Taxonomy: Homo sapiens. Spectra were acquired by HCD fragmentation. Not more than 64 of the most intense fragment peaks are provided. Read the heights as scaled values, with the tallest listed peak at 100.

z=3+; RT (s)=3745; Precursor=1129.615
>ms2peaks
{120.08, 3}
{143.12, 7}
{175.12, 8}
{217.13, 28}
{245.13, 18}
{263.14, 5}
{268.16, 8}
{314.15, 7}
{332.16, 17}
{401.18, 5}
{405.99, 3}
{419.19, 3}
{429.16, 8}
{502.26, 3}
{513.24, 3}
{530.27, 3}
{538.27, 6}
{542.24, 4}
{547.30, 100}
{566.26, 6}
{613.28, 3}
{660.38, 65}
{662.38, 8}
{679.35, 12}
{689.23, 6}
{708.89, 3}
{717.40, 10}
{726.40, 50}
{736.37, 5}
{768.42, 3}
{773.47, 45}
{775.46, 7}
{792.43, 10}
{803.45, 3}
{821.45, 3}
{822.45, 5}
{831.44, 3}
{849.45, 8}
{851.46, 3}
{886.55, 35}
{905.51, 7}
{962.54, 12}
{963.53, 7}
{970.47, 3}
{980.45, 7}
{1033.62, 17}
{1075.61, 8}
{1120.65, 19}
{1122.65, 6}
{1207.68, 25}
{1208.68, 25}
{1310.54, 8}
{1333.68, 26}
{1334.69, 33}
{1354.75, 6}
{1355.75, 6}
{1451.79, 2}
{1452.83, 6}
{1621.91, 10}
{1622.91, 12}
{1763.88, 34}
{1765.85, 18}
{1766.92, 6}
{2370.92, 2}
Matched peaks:
ion	m/z
y1+	175.12
y4+	547.30
y5+	660.38
y6+	773.47
y7+	886.55
y8+	1033.62
y9+	1120.65
y10+	1207.68
y11+	1354.75
y12+	1451.79
y12++	726.40
y14+	1621.91
y4-NH3+	530.27
y12-H2O++	717.40
PF-CO internal	217.13
PF internal	245.13
GLP internal	268.16
PFS-H2O internal	314.15
PFS internal	332.16
PFSS internal	419.19
PFSSF internal	566.26
PFSSFL internal	679.35
imm F	120.08
y10+ 13C	1208.68
y11+ 13C	1355.75
y14+ 13C	1622.91
First choice: [+43.0058]-RELIAQLELDPKC[+57.0215]RGLPFSSFLILPFQR
Confidence: 90%
Chemical formula: C155H248N42O41S
Intensity explained: 65%
Order taken from the database: R1-R14, G15-L16, P25-Q27